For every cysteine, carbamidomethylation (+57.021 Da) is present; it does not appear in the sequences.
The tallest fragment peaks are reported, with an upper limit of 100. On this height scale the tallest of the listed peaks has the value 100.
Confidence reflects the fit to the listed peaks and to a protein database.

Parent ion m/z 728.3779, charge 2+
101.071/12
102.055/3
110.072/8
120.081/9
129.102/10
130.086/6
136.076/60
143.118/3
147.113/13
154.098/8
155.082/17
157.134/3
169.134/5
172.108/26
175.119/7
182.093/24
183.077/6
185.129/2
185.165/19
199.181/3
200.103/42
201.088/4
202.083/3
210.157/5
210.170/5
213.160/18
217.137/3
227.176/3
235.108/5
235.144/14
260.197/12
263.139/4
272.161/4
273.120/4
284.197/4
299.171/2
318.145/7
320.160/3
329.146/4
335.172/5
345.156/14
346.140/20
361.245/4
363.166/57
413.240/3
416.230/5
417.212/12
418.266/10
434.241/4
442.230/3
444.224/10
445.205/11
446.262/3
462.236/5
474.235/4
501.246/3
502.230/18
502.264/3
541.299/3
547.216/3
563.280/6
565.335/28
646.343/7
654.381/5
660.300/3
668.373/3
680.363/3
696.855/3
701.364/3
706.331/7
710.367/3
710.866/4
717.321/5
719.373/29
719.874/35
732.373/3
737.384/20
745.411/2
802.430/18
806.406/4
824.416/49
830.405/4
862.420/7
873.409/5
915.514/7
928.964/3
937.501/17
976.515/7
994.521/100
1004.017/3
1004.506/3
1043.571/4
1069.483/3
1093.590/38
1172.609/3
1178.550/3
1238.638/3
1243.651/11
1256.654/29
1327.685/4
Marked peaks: a1 = 101.071, imm. F = 120.081, y1-H2O = 129.102, y1-NH3 = 130.086, imm. Y = 136.076, y1 = 147.113, a2 = 172.108, b2-H2O = 182.093, b2-NH3 = 183.077, b2 = 200.103, internal AY = 235.108, internal YV-CO = 235.144, y2 = 260.197, internal YV = 263.139, internal GTI = 272.161, internal YVG = 320.160, a3 = 335.172, b3-H2O = 345.156, b3-NH3 = 346.140, y3 = 361.245, b3 = 363.166, y4 = 418.266, a4 = 434.241, b4-H2O = 444.224, b4-NH3 = 445.205, b4 = 462.236, b5-H2O = 501.246, b5-NH3 = 502.230, y5 = 565.335, y6 = 680.363, b7-H2O = 701.364, b7 = 719.373, y7 = 737.384, y8-H2O = 806.406, y8 = 824.416, b9-H2O = 873.409, y9 = 937.501, y10-H2O = 976.515, y10 = 994.521, y11 = 1093.590, b12-H2O = 1178.550, y12-H2O = 1238.638, y12 = 1256.654, y13 = 1327.685
Putative peptide: QAYVGLSGDFGTIK
Match confidence: 0.99
Mods: none
Molecular formula: C66H102N16O21
Precursor error: +0.5 ppm
Explained intensity: 70%
Cleavages seen: 13 of 13
From protein: Porin (H16_A0083, Q0KFI6)
Species: Cupriavidus necator

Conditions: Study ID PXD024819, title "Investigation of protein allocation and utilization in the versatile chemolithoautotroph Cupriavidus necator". Biological source: Cupriavidus necator H16. Recorded for this sample: strain: H16 (DSM 428); genome: GCA_000009285.2; material: whole cells; setting: chemostat steady state; medium: minimal medium, ammonium limitation (fructose carbon source); dilution rate: 0.25 per hour. For digestion, trypsin was used. The mass spectrometer used was Q Exactive HF, with HCD as the fragmentation method.